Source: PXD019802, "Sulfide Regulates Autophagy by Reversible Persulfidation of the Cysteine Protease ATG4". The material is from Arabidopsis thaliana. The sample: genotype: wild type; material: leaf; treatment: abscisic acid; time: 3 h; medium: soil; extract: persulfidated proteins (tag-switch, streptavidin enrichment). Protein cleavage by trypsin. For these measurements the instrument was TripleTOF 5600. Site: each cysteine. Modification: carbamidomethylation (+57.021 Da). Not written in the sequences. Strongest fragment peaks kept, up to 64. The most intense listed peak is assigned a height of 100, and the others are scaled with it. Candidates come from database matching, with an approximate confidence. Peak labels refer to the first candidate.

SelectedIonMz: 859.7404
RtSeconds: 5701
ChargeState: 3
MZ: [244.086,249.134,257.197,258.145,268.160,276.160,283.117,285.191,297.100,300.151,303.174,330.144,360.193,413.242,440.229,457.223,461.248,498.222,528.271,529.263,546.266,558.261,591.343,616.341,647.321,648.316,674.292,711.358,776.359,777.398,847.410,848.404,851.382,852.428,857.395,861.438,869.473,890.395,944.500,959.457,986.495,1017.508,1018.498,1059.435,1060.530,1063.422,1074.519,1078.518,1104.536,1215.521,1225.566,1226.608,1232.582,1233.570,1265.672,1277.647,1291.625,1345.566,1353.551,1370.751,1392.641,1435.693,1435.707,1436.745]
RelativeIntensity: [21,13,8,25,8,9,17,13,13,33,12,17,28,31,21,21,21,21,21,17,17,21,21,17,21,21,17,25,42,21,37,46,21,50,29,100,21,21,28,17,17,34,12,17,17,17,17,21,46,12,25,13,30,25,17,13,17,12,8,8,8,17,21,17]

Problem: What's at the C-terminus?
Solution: Arginine (R)

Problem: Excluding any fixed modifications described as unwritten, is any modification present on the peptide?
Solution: Modifications to report: none.

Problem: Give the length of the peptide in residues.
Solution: 24 residues.

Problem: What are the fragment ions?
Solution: 258.145 = int SGL; 300.151 = b3; 303.174 = y2; 360.193 = y3; 413.242 = b4; 457.223 = int VELD; 461.248 = y4; 528.271 = b5; 647.321 = y5; 776.359 = y6; 847.410 = y7; 1017.508 = y9; 1104.536 = y10; 1215.521 = b12-NH3; 1232.582 = y11

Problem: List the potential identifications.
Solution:
1) AVELDTESDGSQIQSGLAEWTGQR (prob. 0.99)

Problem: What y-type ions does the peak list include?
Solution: y2, y3, y4, y5, y6, y7, y9, y10 and y11.

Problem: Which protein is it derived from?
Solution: Glutaredoxin-C2 (GRXC2, Q9FNE2), residues 42 to 65.

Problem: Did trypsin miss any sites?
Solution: None.